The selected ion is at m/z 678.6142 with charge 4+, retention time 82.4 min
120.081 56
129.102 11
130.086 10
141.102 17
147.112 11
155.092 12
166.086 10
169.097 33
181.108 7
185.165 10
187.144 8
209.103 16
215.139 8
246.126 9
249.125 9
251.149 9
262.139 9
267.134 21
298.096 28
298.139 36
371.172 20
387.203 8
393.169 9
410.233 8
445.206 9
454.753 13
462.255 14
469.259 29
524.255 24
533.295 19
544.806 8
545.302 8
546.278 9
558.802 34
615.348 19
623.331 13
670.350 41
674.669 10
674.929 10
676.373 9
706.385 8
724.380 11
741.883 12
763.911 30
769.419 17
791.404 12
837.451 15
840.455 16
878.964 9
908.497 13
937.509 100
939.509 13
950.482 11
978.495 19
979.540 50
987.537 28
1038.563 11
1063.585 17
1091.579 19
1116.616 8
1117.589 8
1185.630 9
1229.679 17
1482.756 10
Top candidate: HC[Carbamidomethyl]LLVTLAAHLPAEFTPAVHASLDK
Confidence in the match: firm, 99%
PTMs: carbamidomethylation on C2
Formula: C123H195N33O34S
Calculated mass: 2710.4265 Da
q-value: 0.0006
Taxon: Homo sapiens
Measured neutral mass: 2710.428 Da
Order not fixed by the main ion series: H1-C2, L3-V5, L7-A8, P12-E14, S22-L23
Ions assigned:
y9: 937.51
immonium F: 120.08
b9: 979.54
y6: 670.35
internal PAE: 298.14
b10 2+: 558.80
internal PA: 169.10
b14 2+: 763.91
y9 2+: 469.26
b2: 298.10
b11 2+: 615.35
y5: 533.30
b11: 1229.68
y7: 769.42
internal PA-CO: 141.10
y8: 840.46
internal AH: 209.10
y4: 462.26
b8: 908.50
b8 2+: 454.75
b5: 623.33
y14 2+: 741.88
b6: 724.38
y1: 147.11
y10: 1038.56
y1-H2O: 129.10
y1-NH3: 130.09
y14: 1482.76
y11: 1185.63
internal FT: 249.13
internal PAEF: 445.21
internal HL: 251.15
b3-H2O: 393.17
y2: 262.14
b16-H2O 2+: 878.96
b7-H2O 2+: 410.23
internal TL: 215.14
internal TL-CO: 187.14
internal C[Carbamidomethyl]LL: 387.20
internal AH-CO: 181.11

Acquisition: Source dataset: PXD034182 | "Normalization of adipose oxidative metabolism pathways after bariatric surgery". The sample was prepared from Homo sapiens. Digestion was done with trypsin. Peptides were fragmented with HCD and the spectra were recorded on Q Exactive HF.